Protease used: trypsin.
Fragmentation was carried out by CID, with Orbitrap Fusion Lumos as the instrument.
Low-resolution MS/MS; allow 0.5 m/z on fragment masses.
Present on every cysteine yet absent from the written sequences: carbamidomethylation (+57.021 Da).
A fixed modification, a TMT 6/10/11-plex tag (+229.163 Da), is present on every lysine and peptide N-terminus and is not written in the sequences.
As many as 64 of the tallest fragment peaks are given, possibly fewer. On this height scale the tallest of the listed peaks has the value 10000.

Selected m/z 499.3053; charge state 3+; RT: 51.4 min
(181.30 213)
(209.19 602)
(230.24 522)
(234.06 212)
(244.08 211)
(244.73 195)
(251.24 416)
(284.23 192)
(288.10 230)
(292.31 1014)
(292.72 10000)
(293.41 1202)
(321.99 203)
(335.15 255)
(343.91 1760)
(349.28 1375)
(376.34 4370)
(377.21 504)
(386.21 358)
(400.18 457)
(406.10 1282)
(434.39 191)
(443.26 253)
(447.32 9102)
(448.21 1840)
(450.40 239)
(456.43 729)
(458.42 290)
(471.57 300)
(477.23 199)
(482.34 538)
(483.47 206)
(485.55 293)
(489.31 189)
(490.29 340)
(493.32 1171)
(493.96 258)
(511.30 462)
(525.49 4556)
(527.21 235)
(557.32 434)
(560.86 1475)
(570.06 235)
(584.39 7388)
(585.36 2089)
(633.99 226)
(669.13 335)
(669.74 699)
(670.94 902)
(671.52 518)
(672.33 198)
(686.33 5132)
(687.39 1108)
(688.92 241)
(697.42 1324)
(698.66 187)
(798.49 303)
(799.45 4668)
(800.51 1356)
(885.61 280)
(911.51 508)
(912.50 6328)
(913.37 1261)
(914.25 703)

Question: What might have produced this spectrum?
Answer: NVNELIHAK
Est. probability: 0.99
Alternatives: none found

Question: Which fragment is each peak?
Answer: y3++ (292.72) | b4++ (343.91) | y4++ (349.28) | y1+ (376.34) | y1+ M+1 (377.21) | b5++ (400.18) | y5++ (406.10) | b2+ (443.26) | y2+ (447.32) | y2+ M+1 (448.21) | parent-H2O+++ (493.32) | b7++ (525.49) | y7++ (527.21) | b3+ (557.32) | b8++ (560.86) | y3+ (584.39) | y3+ M+1 (585.36) | b4+ (686.33) | b4+ M+1 (687.39) | y4+ (697.42) | b5+ (799.45) | b5+ M+1 (800.51) | b6+ (912.50) | b6+ M+1 (913.37)